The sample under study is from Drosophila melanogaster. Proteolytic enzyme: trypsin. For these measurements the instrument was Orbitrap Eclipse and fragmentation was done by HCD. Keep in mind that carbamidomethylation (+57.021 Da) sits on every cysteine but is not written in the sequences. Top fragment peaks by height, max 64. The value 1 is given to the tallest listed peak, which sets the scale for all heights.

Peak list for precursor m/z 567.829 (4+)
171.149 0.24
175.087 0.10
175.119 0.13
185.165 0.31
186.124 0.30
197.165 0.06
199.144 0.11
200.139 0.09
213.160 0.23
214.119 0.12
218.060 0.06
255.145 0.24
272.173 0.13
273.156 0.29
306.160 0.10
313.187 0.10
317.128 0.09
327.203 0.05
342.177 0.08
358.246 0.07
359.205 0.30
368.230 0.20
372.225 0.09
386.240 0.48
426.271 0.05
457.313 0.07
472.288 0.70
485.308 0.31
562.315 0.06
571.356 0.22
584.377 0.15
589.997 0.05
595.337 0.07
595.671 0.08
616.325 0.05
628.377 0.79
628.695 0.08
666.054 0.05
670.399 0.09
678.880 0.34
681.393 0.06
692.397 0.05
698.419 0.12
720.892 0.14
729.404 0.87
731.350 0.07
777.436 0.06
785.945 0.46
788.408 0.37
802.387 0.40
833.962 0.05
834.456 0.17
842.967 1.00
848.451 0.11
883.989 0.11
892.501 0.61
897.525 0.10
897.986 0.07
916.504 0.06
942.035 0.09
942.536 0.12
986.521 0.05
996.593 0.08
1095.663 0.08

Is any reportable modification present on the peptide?
Modifications to report: none.

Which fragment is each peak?
171.149 internal VV-CO
175.119 y1
185.165 internal IV-CO
186.124 internal GK
199.144 internal VV
213.160 internal IV
214.119 internal VN
218.060 internal CG
255.145 b3-H2O
272.173 y2
273.156 b3
313.187 internal VVN
317.128 internal CGV
327.203 internal VNL
342.177 y3-NH3
358.246 a4
359.205 y3
368.230 b4-H2O
386.240 b4
426.271 internal IVVN
457.313 a5
472.288 y4
485.308 b5
562.315 y15^3+
571.356 y5
584.377 b6
595.337 y16^3+
595.671 y16^3+ iso1
628.377 y6
666.054 y18^3+
678.880 y12^2+
681.393 b7-NH3
698.419 b7
720.892 y13-NH3^2+
729.404 y13^2+
777.436 y14-NH3^2+
785.945 y14^2+
788.408 y7
833.962 y15-H2O^2+
834.456 y15-NH3^2+
842.967 y15^2+
883.989 y16-NH3^2+
892.501 y16^2+
916.504 y8
942.035 y17^2+
942.536 y17^2+ iso1

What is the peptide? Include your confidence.
SGKIVVNLTGRLNKCGVISPR
Match confidence: 99%